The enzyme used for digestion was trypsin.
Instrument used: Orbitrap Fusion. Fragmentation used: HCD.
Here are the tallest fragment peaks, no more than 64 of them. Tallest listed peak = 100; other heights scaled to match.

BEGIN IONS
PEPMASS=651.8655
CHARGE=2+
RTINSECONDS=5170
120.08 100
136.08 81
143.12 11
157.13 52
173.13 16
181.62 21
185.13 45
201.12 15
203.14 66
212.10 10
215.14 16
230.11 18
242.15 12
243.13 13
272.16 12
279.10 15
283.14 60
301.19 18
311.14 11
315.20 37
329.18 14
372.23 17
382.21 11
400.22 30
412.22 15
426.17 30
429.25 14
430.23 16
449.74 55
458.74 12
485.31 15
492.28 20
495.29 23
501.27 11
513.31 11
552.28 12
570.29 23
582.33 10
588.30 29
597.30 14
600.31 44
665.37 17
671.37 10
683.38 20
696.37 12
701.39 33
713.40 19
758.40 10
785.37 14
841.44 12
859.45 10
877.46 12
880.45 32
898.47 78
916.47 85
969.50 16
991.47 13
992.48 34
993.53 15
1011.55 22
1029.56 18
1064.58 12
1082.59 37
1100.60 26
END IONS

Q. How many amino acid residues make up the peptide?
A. Residue count: 14.

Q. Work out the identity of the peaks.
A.
203.14,y2
201.12,b2
430.23,b4
588.30,b6
701.39,b7
758.40,b8
859.45,b9
916.47,b10
1029.56,b11
1100.60,b12
185.13,y2-18
412.22,b4-18
570.29,b6-18
683.38,b7-18
841.44,b9-18
898.47,b10-18
1011.55,b11-18
1082.59,b12-18
173.13,a2
242.15,internal GIA
272.16,internal TGI
329.18,internal TGIG
400.22,internal QTGI

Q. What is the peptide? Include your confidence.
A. ISTQTGIGTGIAIA (0.99)